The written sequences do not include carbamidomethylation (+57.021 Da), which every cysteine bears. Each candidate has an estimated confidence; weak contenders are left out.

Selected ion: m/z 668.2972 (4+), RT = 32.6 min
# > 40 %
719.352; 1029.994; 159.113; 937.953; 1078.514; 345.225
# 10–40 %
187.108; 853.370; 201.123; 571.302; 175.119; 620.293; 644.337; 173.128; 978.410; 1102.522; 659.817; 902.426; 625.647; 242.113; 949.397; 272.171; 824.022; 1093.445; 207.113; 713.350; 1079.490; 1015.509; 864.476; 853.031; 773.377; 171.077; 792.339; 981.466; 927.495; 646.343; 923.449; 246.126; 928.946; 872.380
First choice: LSTDDLKTEEEGKMDGEGN[Deamidated]AEDGTK (fairly high)
Modifications: deamidation on N19; Theoretical neutral mass: 2669.1498 Da; Precursor mass error: +3.7 ppm; Matched intensity: 25%; From protein: Sodium channel regulatory subunit beta-2 (Scn2b, Q56A07); Protein positions: 191-215; Organism: Mus musculus; Precursor neutral mass: 2669.160 Da
Fragment ions: {"y6": 620.29, "y8 +GN[Deamidated]": 792.34, "y10 +GE": 978.41, "y11 +D": 1093.45, "y18++": 949.40, "y23+++": 824.02, "y24+++ +S": 853.03, "b2 +LS": 201.12, "b12++": 659.82, "a2": 173.13, "y24+++ 13C": 853.37}

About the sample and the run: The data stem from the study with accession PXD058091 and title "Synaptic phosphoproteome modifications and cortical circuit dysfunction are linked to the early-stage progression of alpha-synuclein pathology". The sample derives from Mus musculus. Conditions of this sample: strain: C57; material: sensorimotor cortex homogenate; treatment: alpha-synuclein preformed fibrils; time: 3 months post-injection; extract: phosphopeptide enrichment (PolyMAC). Digestion protease: trypsin. The instrument in this experiment was Orbitrap Fusion Lumos; ions were fragmented by HCD.